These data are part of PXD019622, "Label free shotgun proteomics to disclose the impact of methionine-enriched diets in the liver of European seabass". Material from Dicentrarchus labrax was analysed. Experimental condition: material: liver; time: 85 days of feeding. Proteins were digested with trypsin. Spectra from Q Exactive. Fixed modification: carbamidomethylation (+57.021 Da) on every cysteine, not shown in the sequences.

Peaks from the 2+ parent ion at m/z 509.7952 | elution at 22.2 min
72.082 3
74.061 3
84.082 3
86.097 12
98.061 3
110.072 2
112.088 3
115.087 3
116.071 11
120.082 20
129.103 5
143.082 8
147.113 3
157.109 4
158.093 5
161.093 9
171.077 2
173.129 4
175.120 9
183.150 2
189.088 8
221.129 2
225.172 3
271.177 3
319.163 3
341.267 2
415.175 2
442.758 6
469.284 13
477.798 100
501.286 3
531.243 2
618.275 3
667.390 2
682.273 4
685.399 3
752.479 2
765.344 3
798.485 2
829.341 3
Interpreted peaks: 72.082 (Imm-V) | 86.097 (Imm-L/I) | 112.088 (Imm-R-NH3) | 157.109 (y1-H2O) | 158.093 (y1-NH3) | 175.120 (y1) | 271.177 (y2-NH3) | 341.267 (a3) | 477.798 (precursor-CH4SO^2+) | 501.286 (precursor-NH3^2+) | 667.390 (b7-CH4SO) | 685.399 (y7-CH4SO) | 798.485 (y8-CH4SO)
Best match: RLVASGM[+15.9949]LR
Confidence: 0.60